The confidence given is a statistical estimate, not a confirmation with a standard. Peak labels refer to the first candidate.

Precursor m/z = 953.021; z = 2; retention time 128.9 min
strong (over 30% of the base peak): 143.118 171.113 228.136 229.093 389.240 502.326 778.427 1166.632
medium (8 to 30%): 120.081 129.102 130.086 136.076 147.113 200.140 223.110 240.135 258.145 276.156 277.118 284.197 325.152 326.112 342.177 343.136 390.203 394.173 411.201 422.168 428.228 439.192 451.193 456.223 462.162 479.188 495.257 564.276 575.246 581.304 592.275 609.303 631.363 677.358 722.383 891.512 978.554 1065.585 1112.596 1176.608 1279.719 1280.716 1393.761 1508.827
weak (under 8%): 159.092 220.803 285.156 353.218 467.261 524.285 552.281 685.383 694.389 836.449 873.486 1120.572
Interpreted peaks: {"120.081": "Imm-F", "129.102": "y1-H2O", "130.086": "y1-NH3", "143.118": "a2", "147.113": "y1", "171.113": "b2", "200.140": "LN-CO internal", "228.136": "LN internal", "229.093": "NN internal", "258.145": "y2-H2O", "276.156": "y2", "277.118": "FE internal", "284.197": "b3", "342.177": "LNN internal", "343.136": "NNN internal", "389.240": "y3", "390.203": "LFE internal", "456.223": "LNNN internal", "495.257": "b5-NH3", "502.326": "y4", "609.303": "b6-NH3", "631.363": "y5", "722.383": "b7-NH3", "978.554": "y8", "1065.585": "y9", "1166.632": "y10", "1279.719": "y11", "1280.716": "y11 isotope", "1393.761": "y12"}
Proposed peptide: GILNNNITSSLFELLEK
Probability correct: 99%
Next best: none close
Modified residues: none
Monoisotopic mass: 1904.0255 Da
Explained intensity: 65%
Bond coverage: 12 of 16
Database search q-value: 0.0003
Neutral mass: 1904.027 Da

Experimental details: Proteolysis was carried out with trypsin. How were the spectra acquired? On Q Exactive, using HCD.